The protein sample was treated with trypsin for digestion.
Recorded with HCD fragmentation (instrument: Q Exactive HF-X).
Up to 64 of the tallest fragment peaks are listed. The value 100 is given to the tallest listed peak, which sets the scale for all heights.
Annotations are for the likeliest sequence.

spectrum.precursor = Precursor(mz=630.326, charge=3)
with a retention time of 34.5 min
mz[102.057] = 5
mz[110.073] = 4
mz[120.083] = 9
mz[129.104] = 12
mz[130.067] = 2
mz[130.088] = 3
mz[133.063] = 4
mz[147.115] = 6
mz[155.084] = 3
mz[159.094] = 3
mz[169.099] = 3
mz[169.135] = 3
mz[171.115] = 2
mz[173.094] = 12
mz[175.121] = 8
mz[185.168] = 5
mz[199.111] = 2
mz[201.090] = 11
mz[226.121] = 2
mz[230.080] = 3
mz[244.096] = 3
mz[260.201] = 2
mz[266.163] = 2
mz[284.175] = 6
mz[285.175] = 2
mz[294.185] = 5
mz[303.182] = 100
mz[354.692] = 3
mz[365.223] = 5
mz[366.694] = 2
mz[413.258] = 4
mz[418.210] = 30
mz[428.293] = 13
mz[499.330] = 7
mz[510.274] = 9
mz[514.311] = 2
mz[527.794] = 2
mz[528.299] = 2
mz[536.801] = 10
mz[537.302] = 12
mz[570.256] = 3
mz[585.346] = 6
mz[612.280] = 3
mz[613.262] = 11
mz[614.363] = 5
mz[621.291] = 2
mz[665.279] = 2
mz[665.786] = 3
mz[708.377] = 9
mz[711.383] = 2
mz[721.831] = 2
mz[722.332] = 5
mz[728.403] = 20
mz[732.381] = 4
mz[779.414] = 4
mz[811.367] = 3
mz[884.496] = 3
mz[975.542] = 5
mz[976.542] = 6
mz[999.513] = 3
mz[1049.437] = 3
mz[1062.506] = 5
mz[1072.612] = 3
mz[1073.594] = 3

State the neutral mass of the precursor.
Subtract 1.00728 from the m/z and multiply the result by 3: 1887.956 Da.

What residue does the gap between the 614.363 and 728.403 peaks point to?
The gap is 114.040, which matches asparagine (N), residue mass 114.043.

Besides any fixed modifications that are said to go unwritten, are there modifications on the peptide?
Yes, report oxidation on M7.

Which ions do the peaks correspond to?
728.403 y7
428.293 y4
129.104 y1-H2O
499.330 y5
147.115 y1
585.346 b6
1062.506 b11
614.363 y6
413.258 b4
732.381 b7
884.496 y9
230.080 int(GDG)
130.088 y1-NH3
169.099 b2-NH3
514.311 b5
711.383 y7-NH3
260.201 y2
366.694 b7++

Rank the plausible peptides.
KGNITAM(ox)TGDGVNDAPALK
Estimated probability: 0.99
Other candidates: none in contention

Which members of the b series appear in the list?
b4, b5, b6, b7 and b11.

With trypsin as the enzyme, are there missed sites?
1, C-terminal to K1.

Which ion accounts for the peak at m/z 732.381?
The ion observed at m/z 732.381 is b7. It represents the first 7 residues (KGNITAM), charge 1+.